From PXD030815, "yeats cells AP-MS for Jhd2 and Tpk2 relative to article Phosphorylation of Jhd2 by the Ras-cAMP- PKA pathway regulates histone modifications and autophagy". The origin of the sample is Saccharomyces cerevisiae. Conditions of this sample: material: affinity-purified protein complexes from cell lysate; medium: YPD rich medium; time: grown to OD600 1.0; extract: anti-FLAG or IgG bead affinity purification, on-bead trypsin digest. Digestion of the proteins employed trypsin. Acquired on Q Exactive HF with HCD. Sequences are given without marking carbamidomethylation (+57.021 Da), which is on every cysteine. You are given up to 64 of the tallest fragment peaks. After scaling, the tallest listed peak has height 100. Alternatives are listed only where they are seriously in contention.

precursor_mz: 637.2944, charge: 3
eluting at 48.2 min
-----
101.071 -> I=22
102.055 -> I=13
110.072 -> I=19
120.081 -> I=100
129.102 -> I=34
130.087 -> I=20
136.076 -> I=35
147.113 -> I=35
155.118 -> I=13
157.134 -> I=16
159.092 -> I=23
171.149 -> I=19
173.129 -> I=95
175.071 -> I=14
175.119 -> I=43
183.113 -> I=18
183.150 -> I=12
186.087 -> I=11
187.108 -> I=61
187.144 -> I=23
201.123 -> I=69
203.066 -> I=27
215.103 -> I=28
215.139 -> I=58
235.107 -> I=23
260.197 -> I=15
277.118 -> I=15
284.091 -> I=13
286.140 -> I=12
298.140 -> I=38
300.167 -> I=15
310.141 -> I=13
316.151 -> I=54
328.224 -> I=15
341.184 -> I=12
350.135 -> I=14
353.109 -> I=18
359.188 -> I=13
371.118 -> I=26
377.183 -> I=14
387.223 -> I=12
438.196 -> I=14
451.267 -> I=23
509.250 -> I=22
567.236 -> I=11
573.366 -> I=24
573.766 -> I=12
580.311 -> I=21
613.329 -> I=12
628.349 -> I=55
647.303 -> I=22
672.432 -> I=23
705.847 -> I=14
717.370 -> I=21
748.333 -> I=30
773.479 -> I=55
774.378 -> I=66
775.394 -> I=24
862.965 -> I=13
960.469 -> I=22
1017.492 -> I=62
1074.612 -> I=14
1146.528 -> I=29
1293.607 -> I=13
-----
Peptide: LSDVSDFEGWGHEYIR - very high
Theoretical neutral mass: 1908.8642 Da | Precursor error: -1.5 ppm | Share of listed intensity explained: 55% | Cleavages seen: 11 of 15 | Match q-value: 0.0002 | Specificity: one end was not made by the enzyme | Order taken from the database: L1-S2, S5-D6, W10-G11, Y14-I15
Interpreted peaks:
m/z 102.055: Imm-E
m/z 110.072: Imm-H
m/z 120.081: Imm-F
m/z 136.076: Imm-Y
m/z 159.092: Imm-W
m/z 173.129: a2
m/z 175.071: SD-CO internal
m/z 175.119: y1
m/z 183.113: b2-H2O
m/z 187.108: VS internal
m/z 201.123: b2
m/z 203.066: SD internal
m/z 215.103: DV internal
m/z 277.118: FE internal
m/z 298.140: b3-H2O
m/z 316.151: b3
m/z 350.135: SDF internal
m/z 359.188: y5²⁺
m/z 451.267: y3
m/z 509.250: y8²⁺
m/z 573.766: y9²⁺
m/z 580.311: y4
m/z 647.303: y10²⁺
m/z 717.370: y5
m/z 748.333: y12²⁺
m/z 960.469: y7
m/z 1017.492: y8
m/z 1146.528: y9
m/z 1293.607: y10